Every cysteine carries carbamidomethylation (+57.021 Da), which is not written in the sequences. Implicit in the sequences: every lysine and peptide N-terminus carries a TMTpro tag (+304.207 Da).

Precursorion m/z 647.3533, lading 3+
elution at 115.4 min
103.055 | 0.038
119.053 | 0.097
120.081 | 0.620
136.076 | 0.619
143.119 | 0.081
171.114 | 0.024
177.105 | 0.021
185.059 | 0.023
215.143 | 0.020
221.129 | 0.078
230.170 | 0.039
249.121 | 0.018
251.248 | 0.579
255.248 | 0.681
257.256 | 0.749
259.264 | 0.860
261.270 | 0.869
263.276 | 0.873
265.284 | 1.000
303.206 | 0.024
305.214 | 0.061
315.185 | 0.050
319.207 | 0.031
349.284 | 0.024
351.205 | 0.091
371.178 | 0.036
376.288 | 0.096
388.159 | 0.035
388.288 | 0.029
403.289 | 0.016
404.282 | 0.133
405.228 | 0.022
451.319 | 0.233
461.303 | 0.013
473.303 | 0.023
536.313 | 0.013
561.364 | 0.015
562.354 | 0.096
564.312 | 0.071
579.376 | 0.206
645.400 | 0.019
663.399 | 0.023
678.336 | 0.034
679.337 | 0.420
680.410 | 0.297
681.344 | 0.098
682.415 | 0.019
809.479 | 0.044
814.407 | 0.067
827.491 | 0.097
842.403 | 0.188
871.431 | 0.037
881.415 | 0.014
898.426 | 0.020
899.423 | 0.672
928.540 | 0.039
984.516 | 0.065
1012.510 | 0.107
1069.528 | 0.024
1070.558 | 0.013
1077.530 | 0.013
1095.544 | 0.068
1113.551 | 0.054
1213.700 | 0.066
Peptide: VCDYGLTFTQK
Chance of being right: 0.99
Monoisotopic mass: 1939.0370 Da | Share of listed intensity explained: 37% | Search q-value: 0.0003 | Measured neutral mass: 1939.038 Da | Order not fixed by the main ion series: F8-T9
Assignments:
103.055 | 0.038 "?"
119.053 | 0.097 "?"
120.081 | 0.620 "immonium F"
136.076 | 0.619 "immonium Y"
143.119 | 0.081 "?"
171.114 | 0.024 "?"
177.105 | 0.021 "?"
185.059 | 0.023 "?"
215.143 | 0.020 "?"
221.129 | 0.078 "?"
230.170 | 0.039 "?"
249.121 | 0.018 "?"
251.248 | 0.579 "?"
255.248 | 0.681 "?"
257.256 | 0.749 "?"
259.264 | 0.860 "?"
261.270 | 0.869 "?"
263.276 | 0.873 "?"
265.284 | 1.000 "?"
303.206 | 0.024 "?"
305.214 | 0.061 "whole tag"
315.185 | 0.050 "?"
319.207 | 0.031 "?"
349.284 | 0.024 "?"
351.205 | 0.091 "?"
371.178 | 0.036 "?"
376.288 | 0.096 "a1"
388.159 | 0.035 "?"
388.288 | 0.029 "?"
403.289 | 0.016 "?"
404.282 | 0.133 "b1"
405.228 | 0.022 "?"
451.319 | 0.233 "y1"
461.303 | 0.013 "?"
473.303 | 0.023 "?"
536.313 | 0.013 "a2"
561.364 | 0.015 "y2-H2O"
562.354 | 0.096 "y2-NH3"
564.312 | 0.071 "b2"
579.376 | 0.206 "y2"
645.400 | 0.019 "?"
663.399 | 0.023 "y3-NH3"
678.336 | 0.034 "?"
679.337 | 0.420 "b3"
680.410 | 0.297 "?"
681.344 | 0.098 "?"
682.415 | 0.019 "?"
809.479 | 0.044 "y4-H2O"
814.407 | 0.067 "a4"
827.491 | 0.097 "y4"
842.403 | 0.188 "b4"
871.431 | 0.037 "a5"
881.415 | 0.014 "b5-H2O"
898.426 | 0.020 "?"
899.423 | 0.672 "b5"
928.540 | 0.039 "y5"
984.516 | 0.065 "a6"
1012.510 | 0.107 "b6"
1069.528 | 0.024 "?"
1070.558 | 0.013 "?"
1077.530 | 0.013 "?"
1095.544 | 0.068 "b7-H2O"
1113.551 | 0.054 "b7"
1213.700 | 0.066 "?"

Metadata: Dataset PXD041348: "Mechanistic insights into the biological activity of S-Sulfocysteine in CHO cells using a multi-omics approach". Source species: Cricetulus griseus. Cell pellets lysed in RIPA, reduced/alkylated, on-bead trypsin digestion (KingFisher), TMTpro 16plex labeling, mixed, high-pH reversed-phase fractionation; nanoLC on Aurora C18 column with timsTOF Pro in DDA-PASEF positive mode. Conditions of this sample: run type: fraction series; strain: CHO-K1 GS; material: cells; extract: tryptic peptides, high pH reversed-phase fraction; fraction: fraction 3. Proteolysis was carried out with trypsin. Measured on timsTOF Pro.